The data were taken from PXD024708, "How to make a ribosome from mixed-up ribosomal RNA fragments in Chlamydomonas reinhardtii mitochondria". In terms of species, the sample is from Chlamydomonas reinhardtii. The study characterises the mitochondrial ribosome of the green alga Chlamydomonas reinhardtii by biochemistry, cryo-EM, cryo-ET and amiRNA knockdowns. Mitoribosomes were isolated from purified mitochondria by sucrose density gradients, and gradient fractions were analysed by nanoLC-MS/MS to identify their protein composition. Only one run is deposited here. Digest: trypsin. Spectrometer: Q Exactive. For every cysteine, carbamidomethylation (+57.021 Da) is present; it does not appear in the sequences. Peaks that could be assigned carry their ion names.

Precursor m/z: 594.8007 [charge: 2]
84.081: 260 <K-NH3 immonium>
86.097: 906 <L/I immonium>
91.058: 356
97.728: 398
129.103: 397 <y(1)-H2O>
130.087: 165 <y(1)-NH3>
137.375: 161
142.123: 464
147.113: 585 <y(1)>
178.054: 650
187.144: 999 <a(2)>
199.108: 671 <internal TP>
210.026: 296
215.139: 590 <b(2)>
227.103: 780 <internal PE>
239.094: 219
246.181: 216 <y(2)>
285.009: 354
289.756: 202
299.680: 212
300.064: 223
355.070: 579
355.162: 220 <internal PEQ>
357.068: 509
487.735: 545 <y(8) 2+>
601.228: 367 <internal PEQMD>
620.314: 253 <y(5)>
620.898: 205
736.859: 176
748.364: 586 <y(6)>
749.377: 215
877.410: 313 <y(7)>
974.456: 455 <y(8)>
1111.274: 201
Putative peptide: LTPEQMDQVK
Posterior probability: 0.99
Other possibilities: none in contention
Molecular formula: C50H85N13O18S; Calculated monoisotopic mass: 1187.5856 Da; Precursor error: +1.0 ppm; Matched intensity: 61%; Backbone bonds with an ion: 6 of 9; Measured neutral mass: 1187.587 Da; Residues the ladder does not order: L1-T2, M6-Q8